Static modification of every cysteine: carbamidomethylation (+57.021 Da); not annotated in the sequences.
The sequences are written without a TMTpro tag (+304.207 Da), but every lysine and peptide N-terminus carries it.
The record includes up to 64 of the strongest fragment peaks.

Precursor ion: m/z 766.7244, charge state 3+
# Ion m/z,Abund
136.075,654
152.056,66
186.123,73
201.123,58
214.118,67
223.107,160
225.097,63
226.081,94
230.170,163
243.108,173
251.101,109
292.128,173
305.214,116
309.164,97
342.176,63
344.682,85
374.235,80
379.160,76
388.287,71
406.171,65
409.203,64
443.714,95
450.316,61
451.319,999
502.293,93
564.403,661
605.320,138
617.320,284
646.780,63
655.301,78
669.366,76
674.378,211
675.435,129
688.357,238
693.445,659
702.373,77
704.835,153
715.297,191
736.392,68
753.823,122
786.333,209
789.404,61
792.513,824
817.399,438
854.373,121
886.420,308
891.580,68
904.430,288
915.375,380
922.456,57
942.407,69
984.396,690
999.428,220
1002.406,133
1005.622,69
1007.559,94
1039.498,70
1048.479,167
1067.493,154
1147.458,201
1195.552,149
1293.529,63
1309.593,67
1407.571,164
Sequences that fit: {"S[Phospho]QDAESYQNVVELK": "99%"}
PTMs: phosphorylation on S1 | Molecular formula: C84[13C]14H159N20[15N]4O36P | Calculated monoisotopic mass: 2297.1438 Da | Backbone bonds with an ion: 10 of 13 | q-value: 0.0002 | Protein's organism: Mus musculus | Measured neutral mass: 2297.151 Da | Order taken from the database: S1-D3, Y7-Q8
Peak assignments: 136.075: Y immonium; 186.123: internal NV-CO; 214.118: internal NV; 223.107: internal SY-CO; 243.108: internal QN; 251.101: internal SY; 292.128: internal YQ; 305.214: whole tag; 342.176: internal QNV; 379.160: internal SYQ; 406.171: internal YQN; 451.319: y1; 502.293: b2-H3PO4; 564.403: y2; 617.320: b3-H3PO4; 675.435: y3-H2O; 688.357: b4-H3PO4; 693.445: y3; 715.297: b3; 786.333: b4; 792.513: y4; 817.399: b5-H3PO4; 891.580: y5; 904.430: b6-H3PO4; 915.375: b5; 984.396: b6-H2O; 1002.406: b6; 1005.622: y6; 1067.493: b7-H3PO4; 1147.458: b7-H2O; 1195.552: b8-H3PO4; 1293.529: b8; 1309.593: b9-H3PO4; 1407.571: b9

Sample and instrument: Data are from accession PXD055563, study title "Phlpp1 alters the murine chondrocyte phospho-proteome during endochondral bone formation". The sample was prepared from Mus musculus. Sample details: material: chondrocytes; extract: phosphopeptide enriched (Fe-NTA); fraction: 01. The proteins underwent trypsin digestion. The instrument was Orbitrap Fusion Lumos.